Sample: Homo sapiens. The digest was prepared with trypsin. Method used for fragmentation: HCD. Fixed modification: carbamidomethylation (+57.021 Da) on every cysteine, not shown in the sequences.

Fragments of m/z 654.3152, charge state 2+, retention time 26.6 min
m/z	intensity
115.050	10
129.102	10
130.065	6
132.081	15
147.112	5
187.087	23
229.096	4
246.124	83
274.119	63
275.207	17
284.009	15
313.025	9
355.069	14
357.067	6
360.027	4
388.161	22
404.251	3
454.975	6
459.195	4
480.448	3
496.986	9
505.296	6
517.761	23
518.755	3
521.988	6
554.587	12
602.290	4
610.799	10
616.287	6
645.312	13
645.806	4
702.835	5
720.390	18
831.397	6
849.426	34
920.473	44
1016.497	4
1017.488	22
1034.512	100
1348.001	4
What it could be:
1. SWNAENTTEKK (prob. 99%)
Error: +0.4 ppm | Matched intensity: 75% | Source protein: Fanconi anemia group M protein (FANCM, Q8IYD8) | Taxon: Homo sapiens
What each peak is: y1 (147.112); y2 (275.207); y3 (404.251); y4 (505.296); y6 (720.390); y7 (849.426); y8 (920.473); y9 (1034.512); y9 2+ (517.761); y10 2+ (610.799); b2 (274.119); b3 (388.161); b4 (459.195); y1-H2O (129.102); y9-H2O (1016.497); y9-NH3 (1017.488); y10-NH3 2+ (602.290); a2 (246.124); parent-H2O 2+ (645.312); parent-NH3 2+ (645.806)